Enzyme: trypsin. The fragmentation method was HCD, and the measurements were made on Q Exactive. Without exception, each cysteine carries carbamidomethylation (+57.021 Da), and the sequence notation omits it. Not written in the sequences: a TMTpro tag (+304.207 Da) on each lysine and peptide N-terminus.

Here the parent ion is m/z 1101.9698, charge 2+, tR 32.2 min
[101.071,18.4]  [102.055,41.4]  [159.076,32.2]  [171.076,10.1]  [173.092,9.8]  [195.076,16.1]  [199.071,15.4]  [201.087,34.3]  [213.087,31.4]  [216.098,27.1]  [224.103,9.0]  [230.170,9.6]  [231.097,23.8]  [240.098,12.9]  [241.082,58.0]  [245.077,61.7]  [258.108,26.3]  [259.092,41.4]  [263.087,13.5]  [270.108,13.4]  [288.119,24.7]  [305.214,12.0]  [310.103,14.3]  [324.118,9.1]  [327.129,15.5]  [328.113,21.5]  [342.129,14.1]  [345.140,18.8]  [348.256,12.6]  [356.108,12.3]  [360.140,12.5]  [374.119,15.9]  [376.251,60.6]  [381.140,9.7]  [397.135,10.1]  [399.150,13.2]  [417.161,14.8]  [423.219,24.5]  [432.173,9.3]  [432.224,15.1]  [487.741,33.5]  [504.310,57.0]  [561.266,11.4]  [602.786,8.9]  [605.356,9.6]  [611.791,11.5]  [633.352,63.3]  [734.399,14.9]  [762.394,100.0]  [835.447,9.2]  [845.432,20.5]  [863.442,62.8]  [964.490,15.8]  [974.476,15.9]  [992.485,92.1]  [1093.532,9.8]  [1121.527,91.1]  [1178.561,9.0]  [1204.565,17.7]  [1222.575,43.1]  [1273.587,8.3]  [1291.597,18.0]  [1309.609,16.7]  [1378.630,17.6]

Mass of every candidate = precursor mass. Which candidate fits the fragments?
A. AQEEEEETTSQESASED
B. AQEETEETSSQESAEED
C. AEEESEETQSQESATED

B: AQEETEETSSQESAEED.

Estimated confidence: confident
Matched peaks: 101.07 = imm Q, 102.06 = imm E, 159.08 = int SA, 173.09 = int AE-CO, 201.09 = int AE, 213.09 = int ET-H2O, 216.10 = int SQ, 231.10 = int ET, 240.10 = int QE-H2O, 241.08 = int EE-H2O, 245.08 = y2-H2O, 258.11 = int QE, 259.09 = int EE, 263.09 = y2, 270.11 = int ESA-H2O, 288.12 = int ESA, 305.21 = whole tag, 327.13 = int SQE-H2O, 342.13 = int EET-H2O, 345.14 = int SQE, 348.26 = a1, 360.14 = int EET, 374.12 = y3-H2O, 376.25 = b1, 417.16 = int ESAE, 432.17 = int SSQE, 504.31 = b2, 605.36 = a3, 633.35 = b3, 734.40 = a4, 762.39 = b4, 835.45 = a5, 845.43 = b5-H2O, 863.44 = b5, 964.49 = a6, 974.48 = b6-H2O, 992.49 = b6, 1093.53 = a7, 1121.53 = b7, 1204.57 = b8-H2O, 1222.58 = b8, 1291.60 = b9-H2O, 1309.61 = b9, 1378.63 = b10-H2O